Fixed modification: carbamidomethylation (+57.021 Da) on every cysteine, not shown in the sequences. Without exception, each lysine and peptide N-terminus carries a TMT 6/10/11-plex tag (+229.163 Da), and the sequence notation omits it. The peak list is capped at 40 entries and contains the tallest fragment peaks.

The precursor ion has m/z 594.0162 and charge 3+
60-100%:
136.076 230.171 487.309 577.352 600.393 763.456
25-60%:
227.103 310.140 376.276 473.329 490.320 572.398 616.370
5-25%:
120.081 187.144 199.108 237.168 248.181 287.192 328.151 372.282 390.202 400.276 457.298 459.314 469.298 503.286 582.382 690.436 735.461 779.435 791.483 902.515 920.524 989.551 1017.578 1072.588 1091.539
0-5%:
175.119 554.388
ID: GISIYPETLSNK
Assignment confidence: 0.99
Also possible: none found
Elemental formula: C75[13C]8H136N16[15N]2O24
Share of listed intensity explained: 82%
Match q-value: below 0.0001
Organism: Mus musculus
Precursor neutral mass: 1779.027 Da
Stretches of unproven order: none
Fragment assignments: 600.393 [b4]; 577.352 [y3]; 763.456 [b5]; 230.171 [whole tag]; 136.076 [Imm-Y]; 487.309 [b3]; 376.276 [y1]; 572.398 [a4]; 490.320 [y2]; 227.103 [int. PE]; 310.140 [int. PET-H2O]; 735.461 [a5]; 199.108 [int. PE-CO]; 690.436 [y4]; 400.276 [b2]; 582.382 [b4-H2O]; 791.483 [y5]; 469.298 [b3-H2O]; 328.151 [int. PET]; 989.551 [b7]; 459.314 [a3]; 372.282 [a2]; 287.192 [b1]; 1072.588 [b8-H2O]; 1017.578 [y7]; 920.524 [y6]; 902.515 [y6-H2O]

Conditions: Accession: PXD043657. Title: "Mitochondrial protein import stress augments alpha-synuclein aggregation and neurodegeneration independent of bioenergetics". The sample was obtained from Mus musculus. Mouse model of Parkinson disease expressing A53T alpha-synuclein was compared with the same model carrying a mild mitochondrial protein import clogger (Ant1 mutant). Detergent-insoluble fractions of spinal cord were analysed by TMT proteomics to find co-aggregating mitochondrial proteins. Experimental condition: material: spinal cord, Triton X-100 insoluble fraction; extract: 0.5% Triton X-100 insoluble fraction. Proteins were proteolysed with trypsin. Data acquired on Orbitrap Fusion Lumos.